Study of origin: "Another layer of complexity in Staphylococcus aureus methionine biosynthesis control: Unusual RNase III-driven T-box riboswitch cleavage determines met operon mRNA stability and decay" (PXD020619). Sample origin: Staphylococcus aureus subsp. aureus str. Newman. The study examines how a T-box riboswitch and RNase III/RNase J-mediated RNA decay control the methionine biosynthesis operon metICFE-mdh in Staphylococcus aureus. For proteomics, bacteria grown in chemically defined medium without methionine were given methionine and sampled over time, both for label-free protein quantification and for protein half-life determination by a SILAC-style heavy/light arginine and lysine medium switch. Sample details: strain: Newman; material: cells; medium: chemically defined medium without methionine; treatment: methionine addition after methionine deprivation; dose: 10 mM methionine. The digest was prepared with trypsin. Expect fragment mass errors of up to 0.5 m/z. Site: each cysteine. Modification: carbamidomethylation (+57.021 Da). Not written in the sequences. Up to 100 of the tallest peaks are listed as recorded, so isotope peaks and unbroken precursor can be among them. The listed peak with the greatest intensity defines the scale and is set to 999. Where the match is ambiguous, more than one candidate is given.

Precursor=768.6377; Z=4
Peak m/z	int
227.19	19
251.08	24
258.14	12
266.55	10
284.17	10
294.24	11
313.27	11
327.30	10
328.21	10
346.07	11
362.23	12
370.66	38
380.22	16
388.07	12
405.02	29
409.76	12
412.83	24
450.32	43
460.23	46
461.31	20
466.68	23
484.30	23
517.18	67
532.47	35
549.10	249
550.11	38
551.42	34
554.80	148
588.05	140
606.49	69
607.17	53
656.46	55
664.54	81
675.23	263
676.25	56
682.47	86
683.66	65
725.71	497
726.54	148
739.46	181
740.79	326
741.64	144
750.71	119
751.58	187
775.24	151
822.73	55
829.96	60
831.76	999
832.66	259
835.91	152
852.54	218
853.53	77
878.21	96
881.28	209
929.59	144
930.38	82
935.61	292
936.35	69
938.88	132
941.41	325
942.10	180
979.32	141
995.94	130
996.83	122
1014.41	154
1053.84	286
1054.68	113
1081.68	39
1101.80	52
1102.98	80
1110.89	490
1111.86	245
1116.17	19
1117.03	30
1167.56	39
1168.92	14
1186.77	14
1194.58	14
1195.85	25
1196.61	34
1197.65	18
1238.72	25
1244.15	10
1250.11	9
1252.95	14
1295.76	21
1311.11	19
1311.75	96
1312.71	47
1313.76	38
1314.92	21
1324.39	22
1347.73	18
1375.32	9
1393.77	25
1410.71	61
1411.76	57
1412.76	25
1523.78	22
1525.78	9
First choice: HIESTNGINDDDVIVTHDAVRPFLTHR
Match confidence: almost certain
Calculated monoisotopic mass: 3070.5221 Da; Intensity explained: 58%; Backbone bonds with an ion: 13 of 26; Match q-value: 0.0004; Source protein: Ribitol-5-phosphate cytidylyltransferase 1 (tarI1, Q99WW8); Order taken from the database: H1-I2, E3-N6, D18-R27
What each peak is:
b2: 251.08
y13+++: 517.18
y14+++: 554.80
y15+++: 588.05
y10++: 606.49
y17+++: 664.54
y11++: 675.23
b6: 682.47
y12++: 725.71
b7: 739.46
y19+++: 740.79
y13++: 775.24
y14++: 831.76
b8: 852.54
b8 isotope: 853.53
y15++: 881.28
y16-H2O++: 929.59
y16++: 938.88
y25+++: 941.41
b18-H2O++ or y26+++: 979.32
y17++: 995.94
y18++: 1053.84
b10: 1081.68
y19++: 1110.89
y21++: 1195.85
b11: 1196.61
b11 isotope: 1197.65
b12: 1311.75
b12 isotope: 1312.71
b13: 1410.71
b13 isotope: 1411.76
b14: 1523.78